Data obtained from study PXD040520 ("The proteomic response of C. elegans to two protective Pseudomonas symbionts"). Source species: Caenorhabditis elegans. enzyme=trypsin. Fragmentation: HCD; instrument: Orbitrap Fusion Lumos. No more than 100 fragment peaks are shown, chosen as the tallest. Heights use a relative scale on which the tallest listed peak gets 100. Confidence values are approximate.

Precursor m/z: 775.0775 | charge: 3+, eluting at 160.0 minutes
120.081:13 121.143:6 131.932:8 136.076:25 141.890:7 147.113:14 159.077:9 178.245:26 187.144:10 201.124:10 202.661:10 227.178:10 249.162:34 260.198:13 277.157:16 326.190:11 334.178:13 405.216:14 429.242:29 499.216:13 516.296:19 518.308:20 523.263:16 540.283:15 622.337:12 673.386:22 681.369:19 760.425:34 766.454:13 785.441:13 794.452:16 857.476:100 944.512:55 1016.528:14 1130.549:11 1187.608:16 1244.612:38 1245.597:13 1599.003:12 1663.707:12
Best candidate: YLGAYLLATLGGN(+0.98)ASPSAQDVLK
How sure: 0.70
Fragment assignments:
- y8, 857.48
- y9, 944.51
- y13, 1244.61
- a2, 249.16
- y7, 760.43
- y8 2+, 429.24
- imm Y, 136.08
- y6, 673.39
- b6, 681.37
- b2, 277.16
- b7, 794.45
- y12, 1187.61
- b4, 405.22
- y1, 147.11
- y2, 260.20
- a7, 766.45
- b3, 334.18
- int PSAQD, 499.22
- int LL, 227.18
- int AS, 159.08